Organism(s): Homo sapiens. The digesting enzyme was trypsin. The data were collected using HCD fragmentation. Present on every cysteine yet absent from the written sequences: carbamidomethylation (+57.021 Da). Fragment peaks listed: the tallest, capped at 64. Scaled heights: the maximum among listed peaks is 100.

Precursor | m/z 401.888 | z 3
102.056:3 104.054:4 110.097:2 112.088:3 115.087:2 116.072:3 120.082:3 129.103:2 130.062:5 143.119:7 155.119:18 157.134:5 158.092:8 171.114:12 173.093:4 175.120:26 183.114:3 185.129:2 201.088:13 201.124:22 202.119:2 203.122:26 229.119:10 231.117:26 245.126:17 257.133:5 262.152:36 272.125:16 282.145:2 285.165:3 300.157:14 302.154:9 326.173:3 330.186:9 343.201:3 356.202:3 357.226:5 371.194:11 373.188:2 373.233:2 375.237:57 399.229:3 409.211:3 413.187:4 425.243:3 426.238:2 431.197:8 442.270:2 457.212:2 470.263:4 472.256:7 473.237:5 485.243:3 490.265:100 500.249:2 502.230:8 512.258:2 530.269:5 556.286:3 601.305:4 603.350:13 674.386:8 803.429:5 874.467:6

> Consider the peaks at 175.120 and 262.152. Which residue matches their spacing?
The spacing of 87.032 matches serine (S), whose residue mass is 87.032.

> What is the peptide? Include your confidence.
VMVAEALDISR
Assignment confidence: very high, 99%

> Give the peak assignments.
immonium E: 102.056
immonium M: 104.054
immonium R-NH3: 112.088
int(VA-CO): 143.119
int(AL-CO): 157.134
y1-NH3: 158.092
int(VA): 171.114
int(AE-CO): 173.093
y1: 175.120
int(IS-H2O): 183.114
int(AL): 185.129
int(AE): 201.088
int(IS): 201.124
a2: 203.122
int(LD): 229.119
b2: 231.117
y2-NH3: 245.126
y2: 262.152
int(AEA): 272.125
int(VAE-H2O): 282.145
int(VAE): 300.157
int(MVA): 302.154
b3: 330.186
y3-H2O: 357.226
int(VAEA): 371.194
y3: 375.237
int(MVAE): 431.197
y4-H2O: 472.256
y4-NH3: 473.237
y4: 490.265
b5-H2O: 512.258
b5: 530.269
b6: 601.305
y5: 603.350
y6: 674.386
y7: 803.429
y8: 874.467

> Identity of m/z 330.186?
The signal at m/z 330.186 is annotated b3: the first 3 residues (VMV), charge 1+.

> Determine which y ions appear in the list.
y1, y2, y3, y4, y5, y6, y7 and y8.

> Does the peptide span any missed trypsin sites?
Missed cleavages: none.